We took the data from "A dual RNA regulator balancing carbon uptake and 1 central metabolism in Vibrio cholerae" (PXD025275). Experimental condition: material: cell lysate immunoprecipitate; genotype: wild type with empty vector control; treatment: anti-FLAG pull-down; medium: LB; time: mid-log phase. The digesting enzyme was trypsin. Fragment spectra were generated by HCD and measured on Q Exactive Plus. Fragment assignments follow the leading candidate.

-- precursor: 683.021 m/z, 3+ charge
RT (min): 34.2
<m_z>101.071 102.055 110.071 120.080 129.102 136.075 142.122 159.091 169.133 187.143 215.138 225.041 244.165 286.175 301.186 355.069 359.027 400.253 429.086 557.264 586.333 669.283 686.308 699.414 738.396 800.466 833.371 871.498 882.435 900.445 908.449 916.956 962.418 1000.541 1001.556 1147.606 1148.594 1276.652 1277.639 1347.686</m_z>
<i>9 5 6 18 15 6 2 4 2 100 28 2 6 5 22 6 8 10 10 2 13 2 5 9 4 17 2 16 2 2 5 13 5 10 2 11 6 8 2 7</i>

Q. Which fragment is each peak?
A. imm. E at 102.055, imm. F at 120.080, y1-18 at 129.102, imm. W at 159.091, a2 at 187.143, b2 at 215.138, y2 at 244.165, b3 at 286.175, y3 at 301.186, y4 at 400.253, y5 at 586.333, y6 at 699.414, y13^2 at 738.396, y7 at 800.466, y8 at 871.498, b9-18 at 882.435, b9 at 900.445, y17-17^2 at 908.449, y17^2 at 916.956, y9 at 1000.541, y10 at 1147.606, y11 at 1276.652, y12 at 1347.686

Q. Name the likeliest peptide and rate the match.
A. TIANGDKAEFEATLWVGPK, very high, 99%

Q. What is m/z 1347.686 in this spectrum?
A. The peak at m/z 1347.686 is y12: the last 12 residues (AEFEATLWVGPK), charge 1+.

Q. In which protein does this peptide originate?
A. Membrane protein insertase YidC (yidC, Q9KVY4), residues 292 to 310.